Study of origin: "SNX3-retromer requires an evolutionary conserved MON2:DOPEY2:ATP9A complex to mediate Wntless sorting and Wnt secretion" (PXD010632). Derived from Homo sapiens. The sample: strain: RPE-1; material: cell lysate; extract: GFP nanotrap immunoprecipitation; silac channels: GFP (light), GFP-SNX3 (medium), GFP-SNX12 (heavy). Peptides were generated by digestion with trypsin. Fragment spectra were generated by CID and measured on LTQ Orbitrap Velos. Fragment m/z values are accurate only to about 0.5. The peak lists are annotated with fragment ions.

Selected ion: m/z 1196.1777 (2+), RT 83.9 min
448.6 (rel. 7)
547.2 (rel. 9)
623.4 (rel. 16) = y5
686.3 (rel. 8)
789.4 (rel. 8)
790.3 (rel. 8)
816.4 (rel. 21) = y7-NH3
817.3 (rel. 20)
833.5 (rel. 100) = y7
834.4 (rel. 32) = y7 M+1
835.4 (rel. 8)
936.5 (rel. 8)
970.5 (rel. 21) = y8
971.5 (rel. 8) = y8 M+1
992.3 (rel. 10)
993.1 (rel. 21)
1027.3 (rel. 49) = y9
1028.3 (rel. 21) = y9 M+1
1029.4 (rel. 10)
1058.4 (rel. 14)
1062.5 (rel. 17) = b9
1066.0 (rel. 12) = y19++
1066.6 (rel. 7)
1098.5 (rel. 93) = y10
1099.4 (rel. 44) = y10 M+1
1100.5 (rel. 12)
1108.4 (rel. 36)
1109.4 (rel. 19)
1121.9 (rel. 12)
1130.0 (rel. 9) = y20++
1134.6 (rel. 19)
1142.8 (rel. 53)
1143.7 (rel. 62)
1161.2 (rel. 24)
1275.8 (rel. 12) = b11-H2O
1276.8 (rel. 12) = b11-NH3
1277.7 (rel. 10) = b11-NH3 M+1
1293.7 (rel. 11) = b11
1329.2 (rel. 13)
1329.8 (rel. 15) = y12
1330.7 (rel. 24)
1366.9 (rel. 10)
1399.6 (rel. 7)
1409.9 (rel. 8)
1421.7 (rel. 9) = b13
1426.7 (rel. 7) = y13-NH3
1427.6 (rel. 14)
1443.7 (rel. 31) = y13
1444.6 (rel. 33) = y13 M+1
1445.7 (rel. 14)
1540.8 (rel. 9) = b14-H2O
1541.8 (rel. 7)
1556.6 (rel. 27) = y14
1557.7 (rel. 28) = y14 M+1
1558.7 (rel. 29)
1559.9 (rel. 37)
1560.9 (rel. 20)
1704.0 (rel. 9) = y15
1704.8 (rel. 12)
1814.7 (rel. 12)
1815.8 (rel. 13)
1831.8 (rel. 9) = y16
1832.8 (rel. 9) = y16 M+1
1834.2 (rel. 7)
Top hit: K(+4)QGLEQFINK(+4)VAGHPLAQNER(+6) (confident)
Modifications: a SILAC label on K1, a SILAC label on K10 and a heavy SILAC label on R21
Elemental formula: C98[13C]6H161[2H]8N33O31
Theoretical neutral mass: 2390.3366 Da
Mass error: +1.8 ppm
Matched intensity: 53%
Backbone bonds with an ion: 12 of 20
Protein's organism: Homo sapiens
Stretches of unproven order: G3-E5, K10-V11, P15-L16, A17-R21